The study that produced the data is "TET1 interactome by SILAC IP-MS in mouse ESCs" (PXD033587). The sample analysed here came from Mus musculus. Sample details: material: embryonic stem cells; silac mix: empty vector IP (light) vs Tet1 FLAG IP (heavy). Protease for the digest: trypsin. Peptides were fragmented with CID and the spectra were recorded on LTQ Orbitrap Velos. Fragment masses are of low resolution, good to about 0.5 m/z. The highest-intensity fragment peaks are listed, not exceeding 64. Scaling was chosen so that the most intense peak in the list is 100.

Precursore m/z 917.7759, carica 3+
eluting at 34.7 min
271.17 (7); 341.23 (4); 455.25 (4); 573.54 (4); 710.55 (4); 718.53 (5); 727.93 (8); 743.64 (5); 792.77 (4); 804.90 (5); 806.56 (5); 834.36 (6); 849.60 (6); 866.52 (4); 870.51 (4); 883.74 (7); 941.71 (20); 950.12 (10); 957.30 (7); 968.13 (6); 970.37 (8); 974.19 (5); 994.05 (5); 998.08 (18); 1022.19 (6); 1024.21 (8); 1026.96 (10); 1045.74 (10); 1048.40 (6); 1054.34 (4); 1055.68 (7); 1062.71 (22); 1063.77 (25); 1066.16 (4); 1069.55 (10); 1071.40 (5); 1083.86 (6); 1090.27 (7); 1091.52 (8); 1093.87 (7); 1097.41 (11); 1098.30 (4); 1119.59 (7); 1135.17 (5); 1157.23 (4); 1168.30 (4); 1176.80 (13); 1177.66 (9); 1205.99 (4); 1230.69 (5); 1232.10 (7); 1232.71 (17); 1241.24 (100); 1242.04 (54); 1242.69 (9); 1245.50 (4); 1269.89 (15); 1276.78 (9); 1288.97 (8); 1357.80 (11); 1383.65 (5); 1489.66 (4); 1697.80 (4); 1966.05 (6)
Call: (+57.02)-NVEDIELWLYEVEGHLASDDYGK
Est. probability: 0.30
Observed mass: 2750.306 Da
Explained peaks: 1241.24: y21++ | 1062.71: y18++ or y10 | 941.71: y16++ | 998.08: y17++ | 1176.80: y20++ | 1232.10: y21-H2O++ | 271.17: b2 | 870.51: b7 | 710.55: y13++